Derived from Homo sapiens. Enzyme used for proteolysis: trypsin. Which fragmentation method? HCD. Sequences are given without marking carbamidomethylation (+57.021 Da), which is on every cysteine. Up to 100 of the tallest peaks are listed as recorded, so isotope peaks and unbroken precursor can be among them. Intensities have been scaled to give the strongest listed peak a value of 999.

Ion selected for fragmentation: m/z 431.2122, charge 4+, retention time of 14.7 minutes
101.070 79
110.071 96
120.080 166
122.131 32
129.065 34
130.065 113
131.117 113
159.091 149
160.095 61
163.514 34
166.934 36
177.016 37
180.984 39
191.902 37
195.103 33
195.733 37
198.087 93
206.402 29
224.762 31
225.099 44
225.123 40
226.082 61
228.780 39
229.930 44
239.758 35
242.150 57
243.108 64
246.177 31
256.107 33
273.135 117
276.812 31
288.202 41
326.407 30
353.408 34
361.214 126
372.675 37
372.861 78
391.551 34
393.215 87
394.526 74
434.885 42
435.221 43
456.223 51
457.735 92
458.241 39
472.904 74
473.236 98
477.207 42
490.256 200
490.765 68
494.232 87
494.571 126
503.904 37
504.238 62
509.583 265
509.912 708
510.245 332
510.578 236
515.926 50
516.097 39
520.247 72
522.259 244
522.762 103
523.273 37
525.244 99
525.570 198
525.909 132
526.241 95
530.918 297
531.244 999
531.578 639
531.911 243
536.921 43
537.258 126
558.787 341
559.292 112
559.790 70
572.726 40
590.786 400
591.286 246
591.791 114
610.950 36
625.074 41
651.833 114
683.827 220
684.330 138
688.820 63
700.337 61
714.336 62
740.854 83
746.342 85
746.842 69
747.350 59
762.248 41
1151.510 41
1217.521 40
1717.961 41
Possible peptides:
1) IQNWHEEHRGM[Oxidation]LR (confidence 99%)
Modified residues: oxidation on M11 | Formula: C73H112N26O21S | Species: Homo sapiens | Precursor neutral mass: 1720.820 Da
Interpreted peaks: 288.202 [y2] | 393.215 [y6(2+)] | 457.735 [y7(2+)] | 522.259 [y8(2+)] | 590.786 [y9(2+)] | 683.827 [y10(2+)] | 456.223 [y10(3+)] | 740.854 [y11(2+)] | 494.232 [y11(3+)] | 536.921 [y12(3+)] | 242.150 [b2] | 361.214 [y6-CH4SO(2+)] | 490.256 [y8-CH4SO(2+)] | 558.787 [y9-CH4SO(2+)] | 225.123 [b2-NH3] | 525.244 [b4-NH3] | 101.070 [imm Q] | 110.071 [imm H] | 159.091 [imm W] | 494.571 [y11(3+) iso1] | 522.762 [y8(2+) iso1] | 559.292 [y9-CH4SO(2+) iso1] | 559.790 [y9-CH4SO(2+) iso2] | 591.286 [y9(2+) iso1] | 591.791 [y9(2+) iso2] | 684.330 [y10(2+) iso1]